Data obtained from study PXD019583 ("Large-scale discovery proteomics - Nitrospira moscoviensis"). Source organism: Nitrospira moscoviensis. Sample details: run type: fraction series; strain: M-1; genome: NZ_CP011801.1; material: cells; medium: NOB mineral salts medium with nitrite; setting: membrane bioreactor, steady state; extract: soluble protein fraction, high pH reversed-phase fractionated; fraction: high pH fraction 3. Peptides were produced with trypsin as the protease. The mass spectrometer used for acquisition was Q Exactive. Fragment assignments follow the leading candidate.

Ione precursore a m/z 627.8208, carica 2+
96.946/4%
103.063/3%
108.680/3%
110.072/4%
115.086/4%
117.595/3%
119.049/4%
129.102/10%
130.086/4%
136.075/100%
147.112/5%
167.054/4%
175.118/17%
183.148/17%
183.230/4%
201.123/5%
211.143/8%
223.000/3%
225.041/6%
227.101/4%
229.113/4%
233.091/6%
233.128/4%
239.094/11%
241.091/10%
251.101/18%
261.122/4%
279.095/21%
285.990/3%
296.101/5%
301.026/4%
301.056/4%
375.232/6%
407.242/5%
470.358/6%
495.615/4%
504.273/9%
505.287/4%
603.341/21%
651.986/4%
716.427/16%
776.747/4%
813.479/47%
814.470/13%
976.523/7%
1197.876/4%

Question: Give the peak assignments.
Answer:
175.118 y1 +R
375.232 y3 +SI
504.273 y4 +E
603.341 y5 +V
716.427 y6 +I
813.479 y7 +P
407.242 y7^2+
279.095 b2 +YD
251.101 a2
183.148 int PI-28
201.123 int SI
211.143 int PI
233.128 int YP-28
261.122 int YP
136.075 Imm-Y

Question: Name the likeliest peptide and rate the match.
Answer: YDYPIVESIR
Match confidence: firm, 99%